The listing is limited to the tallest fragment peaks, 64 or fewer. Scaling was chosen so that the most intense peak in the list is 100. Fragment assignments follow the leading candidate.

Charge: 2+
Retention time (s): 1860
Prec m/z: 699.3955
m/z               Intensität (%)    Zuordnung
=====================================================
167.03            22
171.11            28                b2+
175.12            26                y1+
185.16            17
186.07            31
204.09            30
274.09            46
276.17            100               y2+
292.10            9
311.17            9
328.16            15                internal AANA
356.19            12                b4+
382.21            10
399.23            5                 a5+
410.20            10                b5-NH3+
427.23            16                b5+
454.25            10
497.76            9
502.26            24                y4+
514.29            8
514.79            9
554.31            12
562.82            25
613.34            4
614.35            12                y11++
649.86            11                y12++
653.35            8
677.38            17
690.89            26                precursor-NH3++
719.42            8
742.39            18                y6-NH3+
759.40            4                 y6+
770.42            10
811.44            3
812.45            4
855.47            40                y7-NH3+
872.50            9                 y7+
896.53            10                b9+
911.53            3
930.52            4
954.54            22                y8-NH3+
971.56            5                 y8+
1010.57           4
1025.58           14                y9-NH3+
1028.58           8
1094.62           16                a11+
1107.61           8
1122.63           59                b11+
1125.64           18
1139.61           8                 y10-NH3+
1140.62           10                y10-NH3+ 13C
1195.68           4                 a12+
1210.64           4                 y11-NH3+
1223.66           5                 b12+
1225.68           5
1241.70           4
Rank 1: VAANAVITRPETR (prob. 99%)
Modified residues: none
Molecular formula: C59H104N20O19
Precursor error: -1.6 ppm
Cleavages seen: 9 of 12
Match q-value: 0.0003
Species: Salmo salar
Measured neutral mass: 1396.776 Da
Residues the ladder does not order: A3-N4, T8-R9, P10-E11

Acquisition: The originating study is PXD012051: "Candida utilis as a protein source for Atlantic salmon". Material from Salmo salar was analysed. Sample details: material: blood plasma. Digestion: trypsin. Mass spectrometer used: Q Exactive.